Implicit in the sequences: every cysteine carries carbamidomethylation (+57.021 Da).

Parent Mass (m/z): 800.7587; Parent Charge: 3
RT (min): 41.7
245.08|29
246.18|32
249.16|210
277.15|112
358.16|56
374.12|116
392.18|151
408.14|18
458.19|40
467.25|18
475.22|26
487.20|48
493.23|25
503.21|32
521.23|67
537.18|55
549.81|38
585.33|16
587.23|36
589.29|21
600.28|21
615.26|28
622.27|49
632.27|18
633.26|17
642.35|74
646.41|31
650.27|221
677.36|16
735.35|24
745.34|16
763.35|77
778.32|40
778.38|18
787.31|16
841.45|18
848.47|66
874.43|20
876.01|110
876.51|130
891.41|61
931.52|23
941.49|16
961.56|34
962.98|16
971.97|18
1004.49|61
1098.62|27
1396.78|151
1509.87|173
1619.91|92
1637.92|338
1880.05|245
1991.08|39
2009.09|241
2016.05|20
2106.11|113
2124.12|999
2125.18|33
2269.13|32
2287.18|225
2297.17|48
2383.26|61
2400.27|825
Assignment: LYDEEIQILNAHISDTSVIVK (99%)
Formula: C107H174N26O36
Calculated monoisotopic mass: 2399.2584 Da
Matched intensity: 87%
Bond coverage: 16 of 20
Measured neutral mass: 2399.254 Da
Peak annotations:
- y19, 2124.12
- p, 2400.27
- y15, 1637.92
- y17, 1880.05
- y18, 2009.09
- y20, 2287.18
- b5, 650.27
- a2, 249.16
- y14, 1509.87
- b3, 392.18
- y13, 1396.78
- int DEE, 374.12
- y19-H2O, 2106.11
- b2, 277.15
- y16++, 876.01
- y15-H2O, 1619.91
- b6, 763.35
- y12++, 642.35
- b4, 521.23
- y8, 848.47
- b7, 891.41
- b8, 1004.49
- int YDEE, 537.18
- a5, 622.27
- int DEEI, 487.20
- y18-H2O, 1991.08
- y10++, 549.81
- y9, 961.56
- y2, 246.18
- y6, 646.41
- int DE, 245.08
- y10, 1098.62
- a4, 493.23
- a6, 735.35
- y17-H2O++, 931.52
- b17++, 971.97
- int YDE, 408.14
- y11++, 585.33
- b6-H2O, 745.34

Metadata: In terms of species, the sample is from Caulobacter vibrioides NA1000. Experimental condition: strain: NA1000; material: whole cells. The proteins had been digested by trypsin. Spectra were acquired on timsTOF Pro.